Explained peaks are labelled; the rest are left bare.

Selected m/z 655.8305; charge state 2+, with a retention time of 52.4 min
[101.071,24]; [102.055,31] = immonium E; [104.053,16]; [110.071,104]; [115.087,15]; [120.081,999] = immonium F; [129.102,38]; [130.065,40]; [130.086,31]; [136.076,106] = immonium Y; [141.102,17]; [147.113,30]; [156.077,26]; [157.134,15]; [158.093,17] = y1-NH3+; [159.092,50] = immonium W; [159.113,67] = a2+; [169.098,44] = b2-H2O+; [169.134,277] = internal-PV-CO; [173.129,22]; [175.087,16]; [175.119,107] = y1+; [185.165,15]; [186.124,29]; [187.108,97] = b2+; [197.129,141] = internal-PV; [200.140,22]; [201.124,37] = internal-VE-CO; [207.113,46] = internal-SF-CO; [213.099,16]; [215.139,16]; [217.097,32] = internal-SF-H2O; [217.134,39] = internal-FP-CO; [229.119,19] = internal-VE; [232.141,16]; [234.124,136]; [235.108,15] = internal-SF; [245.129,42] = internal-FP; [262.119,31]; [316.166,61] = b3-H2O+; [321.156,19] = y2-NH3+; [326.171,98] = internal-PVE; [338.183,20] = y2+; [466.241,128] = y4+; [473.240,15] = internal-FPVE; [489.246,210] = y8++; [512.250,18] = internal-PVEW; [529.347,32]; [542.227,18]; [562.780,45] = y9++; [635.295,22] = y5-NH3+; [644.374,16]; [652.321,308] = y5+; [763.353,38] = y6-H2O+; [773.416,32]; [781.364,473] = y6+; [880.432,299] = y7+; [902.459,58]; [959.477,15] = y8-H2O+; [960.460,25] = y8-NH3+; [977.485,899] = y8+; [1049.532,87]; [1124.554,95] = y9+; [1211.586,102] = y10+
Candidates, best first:
* VSFPVEWGAYR | very high
Modifications: none | Chemical formula: C63H87N15O16 | Share of listed intensity explained: 85% | Backbone bonds with an ion: 9 of 10 | Order taken from the database: G8-A9

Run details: Digestion of the proteins employed trypsin. Fragmentation: HCD.